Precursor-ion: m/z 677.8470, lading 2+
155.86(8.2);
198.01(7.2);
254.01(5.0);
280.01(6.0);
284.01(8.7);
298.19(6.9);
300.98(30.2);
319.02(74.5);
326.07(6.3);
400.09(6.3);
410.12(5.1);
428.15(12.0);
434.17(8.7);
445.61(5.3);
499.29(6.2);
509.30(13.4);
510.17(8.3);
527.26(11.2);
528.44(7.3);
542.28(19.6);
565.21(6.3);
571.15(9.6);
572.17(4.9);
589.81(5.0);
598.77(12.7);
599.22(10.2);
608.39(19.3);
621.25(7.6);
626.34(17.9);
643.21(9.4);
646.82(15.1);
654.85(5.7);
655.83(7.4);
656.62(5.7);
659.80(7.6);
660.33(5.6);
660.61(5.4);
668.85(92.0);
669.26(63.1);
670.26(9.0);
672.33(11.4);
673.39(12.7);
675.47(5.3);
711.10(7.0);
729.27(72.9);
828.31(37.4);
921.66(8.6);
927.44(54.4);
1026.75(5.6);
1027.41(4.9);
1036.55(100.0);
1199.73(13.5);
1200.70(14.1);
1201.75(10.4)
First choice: TGIGVVVGTHDYH (prob. 0.99)
Modifications: none | Calculated monoisotopic mass: 1353.6677 Da | Intensity explained: 64% | Cleavages seen: 9 of 12 | Source protein: Conserved uncharacterized protein (TOL2_C18960, K0NN01) | Residues: 102-114 | Measured neutral mass: 1353.679 Da | Order not shown by the fragments: T1-G2, G4-V5, Y12-H13
Peaks accounted for:
319.02,y2 +YH
434.17,y3 +D
571.15,y4 +H
672.33,y5 +T
729.27,y6 +G
828.31,y7 +V
927.44,y8 +V
542.28,y10++ +GV
598.77,y11++ +I
428.15,b5
527.26,b6 +V
626.34,b7 +V
1036.55,b11
589.81,y11-H2O++
254.01,b3-H2O
410.12,b5-H2O
509.30,b6-H2O
608.39,b7-H2O
400.09,a5
499.29,a6
668.85,prec-H2O++

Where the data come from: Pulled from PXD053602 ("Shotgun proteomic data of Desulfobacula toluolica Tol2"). Sample origin: Desulfobacula toluolica Tol2. Experimental condition: strain: Tol2; material: cells. Peptides were generated by digestion with trypsin. Instrument | Bruker Daltonics amaZon series. MS2 resolution: low (0.5 m/z tolerance).